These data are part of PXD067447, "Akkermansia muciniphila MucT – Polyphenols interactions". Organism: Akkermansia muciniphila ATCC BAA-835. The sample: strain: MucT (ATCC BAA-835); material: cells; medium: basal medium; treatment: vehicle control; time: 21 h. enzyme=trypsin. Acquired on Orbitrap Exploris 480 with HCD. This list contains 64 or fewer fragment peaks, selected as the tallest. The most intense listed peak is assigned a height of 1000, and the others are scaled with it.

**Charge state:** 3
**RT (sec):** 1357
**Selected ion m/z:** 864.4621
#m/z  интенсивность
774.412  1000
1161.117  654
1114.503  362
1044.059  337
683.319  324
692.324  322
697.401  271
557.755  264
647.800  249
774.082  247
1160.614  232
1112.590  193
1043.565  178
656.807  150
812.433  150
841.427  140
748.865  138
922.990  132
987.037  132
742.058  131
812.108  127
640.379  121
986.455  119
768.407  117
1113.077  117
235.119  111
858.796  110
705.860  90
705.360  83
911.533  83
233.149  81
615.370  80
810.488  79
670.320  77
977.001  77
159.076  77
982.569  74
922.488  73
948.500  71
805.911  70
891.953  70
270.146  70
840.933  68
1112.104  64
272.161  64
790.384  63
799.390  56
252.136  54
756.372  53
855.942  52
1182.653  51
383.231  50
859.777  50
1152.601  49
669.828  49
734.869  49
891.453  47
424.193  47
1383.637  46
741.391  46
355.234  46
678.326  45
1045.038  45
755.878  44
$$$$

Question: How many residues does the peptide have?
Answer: Its length is 24 residues.

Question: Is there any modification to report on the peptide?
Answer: None to report.

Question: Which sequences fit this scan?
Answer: SALPHNKTQRFEAEATLGPLASPR
How sure: very high

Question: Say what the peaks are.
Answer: 640.379 y(6); 697.401 y(7) +G; 810.488 y(8) +L; 911.533 y(9) +T; 982.569 y(10) +A; 1182.653 y(12) +AE; 922.488 y(17)^2; 1043.565 y(19)^2 +NK; 774.082 y(21)^3 +PH; 159.076 b(2) +SA; 272.161 b(3) +L; 840.933 b(15)^2; 891.453 b(16)^2 +T; 1160.614 b(22)^2; 858.796 p-NH3^3; 891.953 b(16)^2 iso1; 922.990 y(17)^2 iso1; 1044.059 y(19)^2 iso1